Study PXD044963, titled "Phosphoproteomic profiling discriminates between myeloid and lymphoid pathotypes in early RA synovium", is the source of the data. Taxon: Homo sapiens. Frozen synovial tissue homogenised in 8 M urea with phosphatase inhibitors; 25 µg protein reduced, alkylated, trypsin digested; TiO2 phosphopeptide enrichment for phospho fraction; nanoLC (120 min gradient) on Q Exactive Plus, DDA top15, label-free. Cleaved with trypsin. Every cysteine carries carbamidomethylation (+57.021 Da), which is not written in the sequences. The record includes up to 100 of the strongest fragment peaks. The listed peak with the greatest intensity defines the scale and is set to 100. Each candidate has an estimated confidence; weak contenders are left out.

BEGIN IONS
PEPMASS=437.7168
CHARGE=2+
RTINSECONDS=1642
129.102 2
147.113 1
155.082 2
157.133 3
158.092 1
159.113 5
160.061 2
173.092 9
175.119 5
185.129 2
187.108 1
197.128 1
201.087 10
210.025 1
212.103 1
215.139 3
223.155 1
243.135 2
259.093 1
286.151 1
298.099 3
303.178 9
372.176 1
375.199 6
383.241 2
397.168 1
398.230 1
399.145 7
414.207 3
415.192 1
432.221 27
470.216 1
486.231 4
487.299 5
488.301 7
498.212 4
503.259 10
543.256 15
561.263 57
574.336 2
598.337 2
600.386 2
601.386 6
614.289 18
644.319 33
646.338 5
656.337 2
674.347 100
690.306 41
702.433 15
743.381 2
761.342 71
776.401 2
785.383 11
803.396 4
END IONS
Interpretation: AELQ(+0.98)EGAR - very strong, 99%
Mods: deamidation on Q4
Molecular formula: C35H59N11O15
Theoretical neutral mass: 873.4192 Da
Precursor error: -0.2 ppm
Intensity explained: 49%
Bond coverage: 6 of 7
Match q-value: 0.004
Protein match: Apolipoprotein A-I (APOA1, P02647)
Neutral mass: 873.419 Da
Order not fixed by the main ion series: G6-A7
Peak annotations: 158.092 [y1-NH3], 173.092 [a2], 175.119 [y1], 201.087 [b2], 215.139 [int. EL-CO], 243.135 [int. EL], 259.093 [int. Q(+0.98)E], 286.151 [y3-NH3], 303.178 [y3], 372.176 [int. ELQ(+0.98)], 414.207 [y4-H2O], 415.192 [y4-NH3], 432.221 [y4], 543.256 [y5-H2O], 561.263 [y5], 656.337 [y6-H2O], 674.347 [y6], 785.383 [y7-H2O], 803.396 [y7]